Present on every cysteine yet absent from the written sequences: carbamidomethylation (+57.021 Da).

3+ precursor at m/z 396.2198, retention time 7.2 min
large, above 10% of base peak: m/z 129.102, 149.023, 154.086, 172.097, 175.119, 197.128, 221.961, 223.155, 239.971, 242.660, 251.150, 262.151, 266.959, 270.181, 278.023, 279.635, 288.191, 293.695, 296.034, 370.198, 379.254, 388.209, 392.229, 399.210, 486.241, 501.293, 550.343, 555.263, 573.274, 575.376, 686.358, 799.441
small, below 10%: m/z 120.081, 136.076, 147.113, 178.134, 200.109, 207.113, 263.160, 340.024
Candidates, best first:
1. HLHLISSHSR | firm
Mods: none
Elemental formula: C51H83N19O14
Theoretical neutral mass: 1185.6367 Da
Error: +0.7 ppm
Cleavages seen: 8 of 9
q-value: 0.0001
Species: Homo sapiens
Order not shown by the fragments: H1-L2
What each peak is:
- 175.119: y1
- 200.109: y3++
- 223.155: a2
- 251.150: b2
- 262.151: y2
- 370.198: b3-H2O
- 388.209: b3
- 399.210: y3
- 486.241: y4
- 501.293: b4
- 555.263: y5-H2O
- 573.274: y5
- 686.358: y6
- 799.441: y7

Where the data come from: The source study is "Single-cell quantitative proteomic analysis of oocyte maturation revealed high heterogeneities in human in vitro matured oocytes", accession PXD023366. The analysed material came from Homo sapiens. The sample: material: oocyte (single cell); time: metaphase II; treatment: in vitro maturation. Protein cleavage by trypsin. Instrument: Q Exactive HF, HCD.